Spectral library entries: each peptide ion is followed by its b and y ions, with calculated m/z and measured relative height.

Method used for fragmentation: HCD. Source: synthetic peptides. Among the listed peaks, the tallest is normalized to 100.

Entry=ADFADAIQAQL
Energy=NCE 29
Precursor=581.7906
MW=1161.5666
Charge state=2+
     peak_mz     Relative          ion
--------------------------------------
     132.102           92           y1
     187.071           42           b2
     260.160           49           y2
     331.198           34           y3
     334.140           99           b3
     405.177           44           b4
     459.256           41           y4
     520.204           46           b5
     572.340           27           y5
     591.241          100           b6
     704.325           46           b7
     829.441            6           y8
     832.384           26           b8
     903.421           16           b9
END

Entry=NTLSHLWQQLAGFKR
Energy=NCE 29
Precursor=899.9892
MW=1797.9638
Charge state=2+
     peak_mz     Relative          ion
--------------------------------------
     175.119           80           y1
     216.098           25           b2
     507.304           19           y4
     553.273           27           b5
     578.341           28           y5
     666.357           46           b6
     691.425           19           y6
     692.386           31       y11 2+
     735.902           32       y12 2+
     792.444           26       y13 2+
     819.484           20           y7
     852.436           15           b7
     947.542           36           y8
    1133.621          100           y9
    1246.705           51          y10
    1383.764           23          y11
    1470.796           28          y12
END

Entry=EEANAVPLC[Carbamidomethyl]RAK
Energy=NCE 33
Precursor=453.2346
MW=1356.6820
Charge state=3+
     peak_mz     Relative          ion
--------------------------------------
     147.113            6           y1
     259.092            4           b2
     324.187            2        y5 2+
     372.713           79        y6 2+
     374.251            1           y3
     422.247            8        y7 2+
     444.173            2           b4
     457.766            4        y8 2+
     514.787            3        y9 2+
     515.210            6           b5
     534.282           14           y4
     550.306            3       y10 2+
     647.366           14           y5
     744.419          100           y6
     843.487            3           y7
     914.524            1           y8
END

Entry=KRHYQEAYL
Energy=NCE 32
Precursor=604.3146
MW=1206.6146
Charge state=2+
     peak_mz     Relative          ion
--------------------------------------
     132.102            8           y1
     285.203            6           b2
     293.166            2        b4 2+
     295.165           34           y2
     357.196            7        b5 2+
     421.717           27        b6 2+
     457.236          100        b7 2+
     495.245            1           y4
     538.767           53        b8 2+
     585.326           11           b4
     713.384           15           b5
     842.427           29           b6
     913.464           54           b7
     923.426            3           y7
    1076.527            9           b8
    1079.527            3           y8
END

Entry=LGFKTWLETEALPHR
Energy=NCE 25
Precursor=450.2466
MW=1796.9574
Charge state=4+
     peak_mz     Relative          ion
--------------------------------------
     171.113            8           b2
     175.119            8           y1
     205.119           22        y3 2+
     261.661            2        y4 2+
     297.180            2        y5 2+
     312.178            4           y2
     361.701            2        y6 2+
     367.205            4        b6 2+
     409.231          100           y3
     412.225           12        y7 2+
     446.276            2           b4
     476.746            7        y8 2+
     488.269            2        b8 2+
     494.268            2       y12 3+
     522.315           13           y4
     533.288            2        y9 2+
     538.792            4        b9 2+
     543.291            6       y13 3+
     547.324            4           b5
     562.298           12       y14 3+
     593.352           25           y5
     603.314            6       b10 2+
     638.832            2       b11 2+
     676.852            1       y11 2+
     722.394            9           y6
     733.403           13           b6
     740.899            2       y12 2+
     823.442           10           y7
     846.487            5           b7
     952.485            2           y8
     975.530            4           b8
    1205.620            1          b10
END

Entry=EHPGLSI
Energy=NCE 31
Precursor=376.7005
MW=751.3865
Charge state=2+
     peak_mz     Relative          ion
--------------------------------------
     110.071           11        Imm-H
     132.102           72           y1
     219.134           39           y2
     267.109          100           b2
     364.162            4           b3
     421.183           24           b4
     534.267           22           b5
     621.299           13           b6
END

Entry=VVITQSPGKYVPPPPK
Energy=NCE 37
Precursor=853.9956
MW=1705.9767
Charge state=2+
     peak_mz     Relative          ion
--------------------------------------
     147.113            6           y1
     199.144           48           b2
     244.166           25           y2
     312.228            9           b3
     341.218           82           y3
     413.276            7           b4
     438.271           48           y4
     535.324          100           y5
     540.316            3       y10 2+
     541.334            2           b5
     583.832            2       y11 2+
     628.366            4           b6
     634.392            4           y6
     698.385            3       y13 2+
     797.456            1           y7
     982.572            2           y9
    1073.599            8          b10
    1079.625           14          y10
    1166.657            7          y11
    1172.667            6          b11
    1294.715            3          y12
    1395.763            3          y13
END

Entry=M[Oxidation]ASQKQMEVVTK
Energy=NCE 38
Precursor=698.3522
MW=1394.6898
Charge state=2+
     peak_mz     Relative          ion
--------------------------------------
     147.113           51           y1
     219.080           46           b2
     248.160          100           y2
     306.112           11           b3
     347.229           29           y3
     411.186            5        b7 2+
     434.170            7           b4
     446.297           15           y4
     475.707            6        b8 2+
     562.265            6           b5
     575.340           15           y5
     589.316            9       y10 2+
     690.324           17           b6
     706.380           16           y6
     821.364           10           b7
     834.439           49           y7
     950.407           29           b8
     962.534           17           y8
    1049.475           13           b9
    1177.625            7          y10
END

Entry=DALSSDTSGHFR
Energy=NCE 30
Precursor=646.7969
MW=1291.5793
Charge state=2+
     peak_mz     Relative          ion
--------------------------------------
     175.119            9           y1
     187.071           43           b2
     300.155           28           b3
     322.187            8           y2
     352.677            2        y6 2+
     387.187           10           b4
     410.191            4        y7 2+
     453.707           12        y8 2+
     459.246            5           y3
     497.223           27        y9 2+
     516.268           12           y4
     553.765           26       y10 2+
     603.300           18           y5
     704.347           28           y6
     819.374           25           y7
     906.406           54           y8
     971.406            2          b10
     993.438          100           y9
    1106.522           11          y10
END

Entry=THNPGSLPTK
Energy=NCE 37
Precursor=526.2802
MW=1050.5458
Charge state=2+
     peak_mz     Relative          ion
--------------------------------------
     147.113           13           y1
     239.114          100           b2
     248.160           11           y2
     345.213           68           y3
     350.205            1        y7 2+
     353.157           28           b3
     458.297            6           y4
     475.756            5        y9 2+
     545.329            3           y5
     594.263            3           b6
     602.351            5           y6
     699.404           44           y7
     707.347            5           b7
     813.446           17           y8
END

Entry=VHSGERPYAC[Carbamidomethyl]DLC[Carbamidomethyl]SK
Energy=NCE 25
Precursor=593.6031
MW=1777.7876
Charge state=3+
     peak_mz     Relative          ion
--------------------------------------
     234.145            2           y2
     237.135           26           b2
     324.167            3           b3
     507.260            3           y4
     636.775            4       b11 2+
     728.321           11       y12 2+
     771.837          100       y13 2+
     773.332            1       b13 2+
     840.367            3       y14 2+
    1113.470            1           y9
END